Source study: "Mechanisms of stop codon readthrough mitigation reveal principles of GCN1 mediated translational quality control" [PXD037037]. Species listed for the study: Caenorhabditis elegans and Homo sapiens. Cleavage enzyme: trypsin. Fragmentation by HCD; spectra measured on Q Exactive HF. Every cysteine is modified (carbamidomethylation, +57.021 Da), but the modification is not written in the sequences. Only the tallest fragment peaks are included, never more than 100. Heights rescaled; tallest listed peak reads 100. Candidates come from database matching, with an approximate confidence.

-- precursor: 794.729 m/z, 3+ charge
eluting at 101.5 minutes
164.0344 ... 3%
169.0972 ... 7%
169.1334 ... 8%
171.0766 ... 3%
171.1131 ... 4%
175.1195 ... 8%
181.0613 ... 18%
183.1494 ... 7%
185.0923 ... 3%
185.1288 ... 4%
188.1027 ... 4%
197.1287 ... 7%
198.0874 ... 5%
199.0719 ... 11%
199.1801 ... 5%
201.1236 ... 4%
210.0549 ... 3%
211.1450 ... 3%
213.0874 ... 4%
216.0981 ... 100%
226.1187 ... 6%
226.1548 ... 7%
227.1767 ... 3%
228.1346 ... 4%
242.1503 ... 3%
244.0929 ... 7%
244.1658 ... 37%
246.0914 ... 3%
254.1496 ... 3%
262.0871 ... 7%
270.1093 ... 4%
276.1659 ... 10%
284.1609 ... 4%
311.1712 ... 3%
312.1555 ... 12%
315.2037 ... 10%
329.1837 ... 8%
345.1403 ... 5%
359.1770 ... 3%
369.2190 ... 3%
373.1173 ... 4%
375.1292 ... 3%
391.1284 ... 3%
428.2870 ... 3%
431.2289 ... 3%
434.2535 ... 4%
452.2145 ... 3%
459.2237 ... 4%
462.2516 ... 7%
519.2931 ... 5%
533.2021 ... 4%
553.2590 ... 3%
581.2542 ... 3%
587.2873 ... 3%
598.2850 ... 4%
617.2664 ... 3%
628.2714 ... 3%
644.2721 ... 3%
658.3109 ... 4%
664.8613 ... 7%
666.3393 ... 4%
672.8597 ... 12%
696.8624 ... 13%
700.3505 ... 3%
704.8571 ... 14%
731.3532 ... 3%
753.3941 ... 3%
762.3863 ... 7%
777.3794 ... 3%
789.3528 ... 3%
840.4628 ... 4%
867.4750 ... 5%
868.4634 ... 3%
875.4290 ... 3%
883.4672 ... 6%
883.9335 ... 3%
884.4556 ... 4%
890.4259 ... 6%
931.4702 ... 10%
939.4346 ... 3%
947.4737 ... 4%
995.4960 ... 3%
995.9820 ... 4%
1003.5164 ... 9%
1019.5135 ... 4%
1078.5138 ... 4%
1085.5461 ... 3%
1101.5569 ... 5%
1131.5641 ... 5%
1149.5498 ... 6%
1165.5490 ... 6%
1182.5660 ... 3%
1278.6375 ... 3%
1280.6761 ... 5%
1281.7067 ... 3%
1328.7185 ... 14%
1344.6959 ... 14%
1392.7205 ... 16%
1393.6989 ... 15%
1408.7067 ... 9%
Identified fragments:
216.0981,b(2)+
244.1658,y(2)+
1392.7205,y(13)+
1328.7185,y(13)-CH4SO+
696.8624,y(13)++
312.1555,b(3)-NH3+
199.0719,b(2)-NH3+
931.4702,y(8)+
315.2037,y(3)+
329.1837,b(3)+
226.1548,y(2)-H2O+
664.8613,y(13)-CH4SO++
1165.5490,y(11)-NH3+
867.4750,y(8)-CH4SO+
198.0874,b(2)-H2O+
345.1403,int TEN
598.2850,b(6)-H2O+
228.1346,int IGG
188.1027,a(2)+
373.1173,int ENM[Oxidation]-H2O
875.4290,y(16)-NH3++
1182.5660,y(11)+
883.9335,y(16)++
1278.6375,y(12)-NH3+
311.1712,b(3)-H2O+
391.1284,int ENM[Oxidation]
428.2870,y(4)+
753.3941,y(14)++
Peptide call: SQIGTENM[Oxidation]IPIGGHPQM[Oxidation]MIAPK
Probability correct: 45%
Lower-ranked matches: SQIGTENM[Oxidation]IPIGGHPQMM[Oxidation]IAPK [45%]
Same sequence; the site is what is uncertain.
Protein match: Peroxisomal membrane protein PEX14 (prx-14, Q93930)
Taxon: Caenorhabditis elegans
Observed mass: 2381.165 Da